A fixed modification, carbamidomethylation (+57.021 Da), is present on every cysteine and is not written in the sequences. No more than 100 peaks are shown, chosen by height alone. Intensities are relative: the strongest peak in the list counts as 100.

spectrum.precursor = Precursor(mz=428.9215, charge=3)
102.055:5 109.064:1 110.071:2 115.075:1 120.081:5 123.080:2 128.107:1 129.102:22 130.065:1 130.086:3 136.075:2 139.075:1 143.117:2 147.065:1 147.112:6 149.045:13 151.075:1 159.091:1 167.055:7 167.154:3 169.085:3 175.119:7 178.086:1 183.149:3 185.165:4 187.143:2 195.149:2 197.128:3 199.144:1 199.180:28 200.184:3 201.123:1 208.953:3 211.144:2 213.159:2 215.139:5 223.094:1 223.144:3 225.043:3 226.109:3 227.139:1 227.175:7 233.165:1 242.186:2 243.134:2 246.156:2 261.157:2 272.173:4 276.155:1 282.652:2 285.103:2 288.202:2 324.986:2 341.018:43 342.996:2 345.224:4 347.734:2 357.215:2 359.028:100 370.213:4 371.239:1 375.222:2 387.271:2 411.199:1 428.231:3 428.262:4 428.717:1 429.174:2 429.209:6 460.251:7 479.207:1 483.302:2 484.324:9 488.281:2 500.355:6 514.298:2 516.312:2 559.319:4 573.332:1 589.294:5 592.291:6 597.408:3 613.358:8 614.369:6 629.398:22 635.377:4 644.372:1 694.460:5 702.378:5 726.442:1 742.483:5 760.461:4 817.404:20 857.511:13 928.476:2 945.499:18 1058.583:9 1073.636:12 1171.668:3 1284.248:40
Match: LIIKDIEDVAR, 0.99
Molecular formula: C57H101N15O18
Calculated monoisotopic mass: 1283.7449 Da
Error: -1.7 ppm
Intensity explained: 21%
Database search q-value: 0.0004
Identified fragments: a2 199.18 | y7 817.40 | y8 945.50 | y9 1058.58 | y4 460.25 | b2 227.18 | y1 175.12 | imm E 102.06 | y5 589.29 | y6 702.38 | y3 345.22 | y10 1171.67 | a2 isotope 200.18 | y2 246.16 | y8-NH3 928.48 | internal-IKD 357.22

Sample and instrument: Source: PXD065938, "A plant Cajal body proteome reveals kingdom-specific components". The sample under study is from Nicotiana benthamiana. Experimental condition: material: leaf nuclear fractions and isolated Cajal bodies; extract: fluorescence-activated sorted nuclei and particles, crosslink reversed; method: label-free, Orbitrap Exploris 480, top20 HCD; pooled peak list. Digested with trypsin. The software merged each recognised isotope cluster into one peak at charge 1.